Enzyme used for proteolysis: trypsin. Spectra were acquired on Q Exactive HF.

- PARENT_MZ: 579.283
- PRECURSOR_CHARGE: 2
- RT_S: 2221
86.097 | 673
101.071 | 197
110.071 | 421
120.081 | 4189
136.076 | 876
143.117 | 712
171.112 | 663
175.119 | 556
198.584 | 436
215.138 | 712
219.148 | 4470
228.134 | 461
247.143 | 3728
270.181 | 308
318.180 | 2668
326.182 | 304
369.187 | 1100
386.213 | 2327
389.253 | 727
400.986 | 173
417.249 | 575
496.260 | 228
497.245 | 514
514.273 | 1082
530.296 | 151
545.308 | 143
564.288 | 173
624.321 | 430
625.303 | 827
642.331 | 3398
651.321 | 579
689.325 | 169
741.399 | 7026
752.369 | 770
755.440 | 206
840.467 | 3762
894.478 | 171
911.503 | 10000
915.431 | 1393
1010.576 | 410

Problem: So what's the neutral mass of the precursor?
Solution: Neutral mass: 1156.551 Da; formula: (m/z − 1.00728) × 2.

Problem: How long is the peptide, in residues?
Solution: It contains 9 residues.

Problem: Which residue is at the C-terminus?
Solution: R, arginine.

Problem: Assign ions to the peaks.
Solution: [(175.12, "y1 +R"), (564.29, "y4 +QFN"), (651.32, "y5 +S"), (752.37, "y6 +T"), (915.43, "y7 +Y"), (215.14, "a2"), (86.10, "Imm-L/I"), (101.07, "Imm-Q"), (120.08, "Imm-F"), (136.08, "Imm-Y")]

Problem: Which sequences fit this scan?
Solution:
#1 EIYTSQFNR, 99%
Apparently also in the isolation window: FVAVVQQPGGR (2+), giving b2 247.14, b3 318.18, y4 386.21, b4 417.25, y5 514.27, y6 642.33, y7 741.40, y8 840.47, y9 911.50, y10 1010.58